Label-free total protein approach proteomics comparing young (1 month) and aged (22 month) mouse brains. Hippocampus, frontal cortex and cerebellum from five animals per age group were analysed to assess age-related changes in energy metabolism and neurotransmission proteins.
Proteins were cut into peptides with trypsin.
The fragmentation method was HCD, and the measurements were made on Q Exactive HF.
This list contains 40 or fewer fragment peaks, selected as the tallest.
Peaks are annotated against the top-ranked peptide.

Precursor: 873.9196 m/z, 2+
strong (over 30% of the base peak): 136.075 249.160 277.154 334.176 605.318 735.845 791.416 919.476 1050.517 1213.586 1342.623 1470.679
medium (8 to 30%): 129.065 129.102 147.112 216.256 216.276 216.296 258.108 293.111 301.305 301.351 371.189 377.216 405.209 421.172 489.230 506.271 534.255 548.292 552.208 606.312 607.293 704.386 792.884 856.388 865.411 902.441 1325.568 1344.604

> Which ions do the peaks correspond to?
{"249.16": "a2", "136.08": "imm. Y", "1050.52": "y9", "919.48": "y8", "791.42": "y7", "1213.59": "y10", "334.18": "b3", "1470.68": "y13", "605.32": "y5", "735.85": "y13 2+", "1342.62": "y11", "277.15": "b2", "704.39": "y6", "421.17": "internal-GAEY", "607.29": "y10 2+", "865.41": "parent-NH3 2+", "534.26": "b5", "258.11": "internal-GAE", "405.21": "b4", "377.22": "a4", "147.11": "y1", "129.07": "internal-GA", "548.29": "y4", "902.44": "y8-NH3", "293.11": "internal-EY", "129.10": "y1-H2O", "552.21": "internal-EYMQ"}

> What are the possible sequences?
1) YLGAEYMQSVGNMRK 0.99

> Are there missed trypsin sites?
Missed after R14; count 1.

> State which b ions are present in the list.
b2, b3, b4 and b5.